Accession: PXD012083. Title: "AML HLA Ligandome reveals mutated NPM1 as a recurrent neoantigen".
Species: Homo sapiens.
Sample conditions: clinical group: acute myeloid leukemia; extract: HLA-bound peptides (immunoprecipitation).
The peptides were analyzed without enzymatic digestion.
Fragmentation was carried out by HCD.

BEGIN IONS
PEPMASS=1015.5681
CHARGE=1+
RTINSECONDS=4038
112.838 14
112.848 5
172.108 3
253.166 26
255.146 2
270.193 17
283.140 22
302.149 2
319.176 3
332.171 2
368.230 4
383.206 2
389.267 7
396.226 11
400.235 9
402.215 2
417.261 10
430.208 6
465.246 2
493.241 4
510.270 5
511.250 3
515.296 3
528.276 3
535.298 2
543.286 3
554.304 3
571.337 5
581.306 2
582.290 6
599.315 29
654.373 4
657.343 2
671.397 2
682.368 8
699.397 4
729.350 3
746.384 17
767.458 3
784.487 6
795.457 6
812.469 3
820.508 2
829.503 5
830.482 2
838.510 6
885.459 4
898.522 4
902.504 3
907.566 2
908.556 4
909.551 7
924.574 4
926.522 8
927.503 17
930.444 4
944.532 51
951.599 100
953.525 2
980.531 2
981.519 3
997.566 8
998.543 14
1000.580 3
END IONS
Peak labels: 599.315 y6, 283.140 int(PGQ), 746.384 y7, 270.193 b2, 998.543 precursor-NH3, 396.226 int(PGQL), 417.261 b3, 926.522 b8, 682.368 b6-NH3, 997.566 precursor-H2O, 389.267 a3, 582.290 y6-NH3, 430.208 int(FPGQ), 795.457 b7-NH3, 510.270 int(PGQLN), 571.337 b5, 885.459 y8-NH3, 699.397 b6, 898.522 a8, 554.304 b5-NH3, 302.149 int(FPG), 671.397 a6
Putative peptide: LRFPGQLNA
Probability correct: 99%
Competing matches: nothing close
PTMs: none
Calculated mass: 1014.5611 Da
Precursor mass error: -0.2 ppm
Bond coverage: 5 of 8
Observed mass: 1014.561 Da
Residues whose order the peaks leave open: L1-R2, P4-G5, L7-N8